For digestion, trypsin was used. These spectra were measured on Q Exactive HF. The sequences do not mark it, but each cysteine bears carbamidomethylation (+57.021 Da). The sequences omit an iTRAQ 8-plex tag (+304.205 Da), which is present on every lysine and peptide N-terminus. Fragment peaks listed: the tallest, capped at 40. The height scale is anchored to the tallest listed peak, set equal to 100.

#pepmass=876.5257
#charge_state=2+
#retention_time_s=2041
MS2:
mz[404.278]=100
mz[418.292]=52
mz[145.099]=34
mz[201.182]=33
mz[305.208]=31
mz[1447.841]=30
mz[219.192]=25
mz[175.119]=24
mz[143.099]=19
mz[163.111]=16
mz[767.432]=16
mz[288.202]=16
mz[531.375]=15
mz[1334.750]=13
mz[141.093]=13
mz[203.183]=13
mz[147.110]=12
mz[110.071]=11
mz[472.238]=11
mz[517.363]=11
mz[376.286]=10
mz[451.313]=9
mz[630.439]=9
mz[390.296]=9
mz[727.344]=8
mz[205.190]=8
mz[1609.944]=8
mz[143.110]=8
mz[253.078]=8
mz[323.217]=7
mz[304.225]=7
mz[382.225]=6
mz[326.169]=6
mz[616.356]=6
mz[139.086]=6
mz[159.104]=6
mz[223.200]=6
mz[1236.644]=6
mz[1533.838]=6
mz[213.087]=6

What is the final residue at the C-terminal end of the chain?
Arginine, R.

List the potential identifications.
LVQKEEELR
Estimated confidence: good, 95%
Alternative assignments: none

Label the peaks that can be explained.
175.12 is y1, 288.20 is y2, 1334.75 is y8, 418.29 is b1, 517.36 is b2, 1447.84 is b7-NH3, 390.30 is a1

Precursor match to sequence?
Calc. m/z 876.5274, error -1.9 ppm.

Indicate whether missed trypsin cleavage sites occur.
The count is 1, after K4.